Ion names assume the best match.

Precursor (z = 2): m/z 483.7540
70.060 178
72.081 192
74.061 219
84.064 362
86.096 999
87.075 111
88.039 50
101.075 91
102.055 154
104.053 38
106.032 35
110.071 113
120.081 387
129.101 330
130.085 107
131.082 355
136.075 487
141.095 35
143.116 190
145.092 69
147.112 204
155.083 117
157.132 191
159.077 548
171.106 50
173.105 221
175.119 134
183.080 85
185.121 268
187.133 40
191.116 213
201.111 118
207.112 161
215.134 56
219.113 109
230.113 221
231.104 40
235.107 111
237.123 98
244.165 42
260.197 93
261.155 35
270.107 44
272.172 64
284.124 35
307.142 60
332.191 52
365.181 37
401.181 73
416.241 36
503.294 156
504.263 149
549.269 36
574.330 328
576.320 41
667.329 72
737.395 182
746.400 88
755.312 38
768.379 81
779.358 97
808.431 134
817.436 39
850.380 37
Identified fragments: {"86.096": "L/I immonium", "131.082": "a2", "136.075": "Y immonium", "159.077": "b2", "175.119": "y1", "230.113": "b3", "503.294": "y4", "574.330": "y5", "737.395": "y6", "808.431": "y7"}
Candidate peptides:
#1 SAAYASLQR [very high, 99%]
Matched intensity: 37%
Bond coverage: 5 of 8
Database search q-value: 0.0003
Residues whose order the peaks leave open: S1-A2, S6-Q8

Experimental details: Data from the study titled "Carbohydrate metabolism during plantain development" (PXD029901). organism=Musa AAB Group. Conditions of this sample: material: fruit pulp; extract: phenol extraction, ammonium acetate precipitation, tryptic digest. Digestion protease: trypsin. Acquisition was done on Q Exactive.